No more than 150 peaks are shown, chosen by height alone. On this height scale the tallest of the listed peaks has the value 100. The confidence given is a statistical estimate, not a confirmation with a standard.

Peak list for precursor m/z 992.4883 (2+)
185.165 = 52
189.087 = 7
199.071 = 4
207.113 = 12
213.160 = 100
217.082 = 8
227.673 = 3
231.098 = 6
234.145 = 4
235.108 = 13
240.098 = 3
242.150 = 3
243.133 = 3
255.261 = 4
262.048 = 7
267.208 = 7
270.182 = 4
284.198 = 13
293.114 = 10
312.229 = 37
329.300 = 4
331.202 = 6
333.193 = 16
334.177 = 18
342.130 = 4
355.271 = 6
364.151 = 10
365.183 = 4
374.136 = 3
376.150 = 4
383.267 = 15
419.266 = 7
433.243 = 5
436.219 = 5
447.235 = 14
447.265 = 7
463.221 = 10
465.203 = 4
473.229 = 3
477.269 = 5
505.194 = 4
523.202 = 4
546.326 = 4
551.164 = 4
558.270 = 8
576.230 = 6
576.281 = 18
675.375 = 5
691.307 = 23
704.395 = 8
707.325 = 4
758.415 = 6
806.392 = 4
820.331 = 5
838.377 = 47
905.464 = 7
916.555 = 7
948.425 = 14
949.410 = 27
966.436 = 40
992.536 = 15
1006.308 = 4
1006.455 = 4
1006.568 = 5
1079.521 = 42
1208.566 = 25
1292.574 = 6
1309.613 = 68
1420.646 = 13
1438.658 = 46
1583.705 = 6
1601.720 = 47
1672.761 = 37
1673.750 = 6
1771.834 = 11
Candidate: VLVAYETEIQFDENWK
Estimated probability: 99%
Chemical formula: C92H134N20O29; Theoretical neutral mass: 1982.9626 Da; Error: -0.3 ppm; Explained intensity: 83%; Source protein: Urea amidolyase (DUR1,2, P32528); Protein positions: 1505-1520; Protein's organism: Saccharomyces cerevisiae; Measured neutral mass: 1982.962 Da
Matched peaks: 185.165 a2, 207.113 int AY-CO, 213.160 b2, 231.098 int ET, 235.108 int AY, 242.150 int IQ, 243.133 int EI, 284.198 int LVA, 293.114 int YE, 312.229 b3, 333.193 y2, 334.177 int VAY, 355.271 a4, 364.151 int AYE, 383.267 b4, 447.235 y3, 447.265 int LVAY, 463.221 int VAYE, 465.203 int AYET, 473.229 int ETEI, 546.326 b5, 558.270 y4-H2O, 576.281 y4, 675.375 b6, 691.307 y5, 758.415 b7-H2O, 838.377 y6, 905.464 b8, 948.425 y7-H2O, 949.410 y7-NH3, 966.436 y7, 1079.521 y8, 1208.566 y9, 1292.574 y10-NH3, 1309.613 y10, 1420.646 y11-H2O, 1438.658 y11, 1583.705 y12-H2O, 1601.720 y12, 1672.761 y13, 1673.750 y13 iso1, 1771.834 y14

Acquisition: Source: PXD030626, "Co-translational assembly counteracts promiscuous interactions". Source species: Saccharomyces cerevisiae. Sample details: material: affinity pull-down eluate. Protein cleavage by trypsin. What were the spectra measured on? Orbitrap Fusion Lumos. Processing: isotope clusters collapsed and converted to charge 1; other peaks left as measured.